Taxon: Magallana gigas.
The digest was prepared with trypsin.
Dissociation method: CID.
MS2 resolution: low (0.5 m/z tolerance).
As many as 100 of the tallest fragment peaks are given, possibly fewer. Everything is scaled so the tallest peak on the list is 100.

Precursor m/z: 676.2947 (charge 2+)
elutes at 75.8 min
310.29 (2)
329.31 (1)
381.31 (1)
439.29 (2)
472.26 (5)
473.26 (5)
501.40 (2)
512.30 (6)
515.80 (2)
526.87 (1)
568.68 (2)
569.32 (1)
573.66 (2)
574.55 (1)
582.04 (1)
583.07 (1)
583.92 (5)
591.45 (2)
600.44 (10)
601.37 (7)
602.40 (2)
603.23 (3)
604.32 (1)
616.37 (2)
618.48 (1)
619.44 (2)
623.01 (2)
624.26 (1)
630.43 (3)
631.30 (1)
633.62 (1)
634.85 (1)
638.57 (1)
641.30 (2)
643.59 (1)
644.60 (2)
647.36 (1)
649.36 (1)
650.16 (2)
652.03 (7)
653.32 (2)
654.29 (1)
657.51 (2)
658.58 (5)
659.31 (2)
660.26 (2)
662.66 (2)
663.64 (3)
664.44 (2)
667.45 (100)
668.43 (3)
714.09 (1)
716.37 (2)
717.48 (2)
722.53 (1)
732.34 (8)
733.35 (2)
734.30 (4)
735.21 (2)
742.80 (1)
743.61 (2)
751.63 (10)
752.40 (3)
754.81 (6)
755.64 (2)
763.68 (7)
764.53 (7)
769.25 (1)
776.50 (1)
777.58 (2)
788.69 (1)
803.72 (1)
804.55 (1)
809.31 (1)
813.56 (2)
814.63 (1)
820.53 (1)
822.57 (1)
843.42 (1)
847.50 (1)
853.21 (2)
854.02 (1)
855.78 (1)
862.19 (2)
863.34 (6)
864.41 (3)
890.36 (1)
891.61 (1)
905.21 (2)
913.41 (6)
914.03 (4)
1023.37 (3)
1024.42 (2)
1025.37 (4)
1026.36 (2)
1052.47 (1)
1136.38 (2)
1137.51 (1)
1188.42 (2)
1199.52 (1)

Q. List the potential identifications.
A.
- QSLC[Carbamidomethyl]MMQYYK	0.99

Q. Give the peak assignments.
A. 472.26 is b4-NH3+, 473.26 is y3+, 512.30 is y7++, 667.45 is prec-H2O++, 732.34 is y5+, 734.30 is b6-NH3+, 863.34 is y6+, 864.41 is y6+ isotope, 1023.37 is y7+, 1025.37 is b8-NH3+, 1026.36 is b8-NH3+ isotope

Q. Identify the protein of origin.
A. Carnitine O-acetyltransferase (A0A8W8L6K9), residues 167 to 176 (shared; other genes: 3).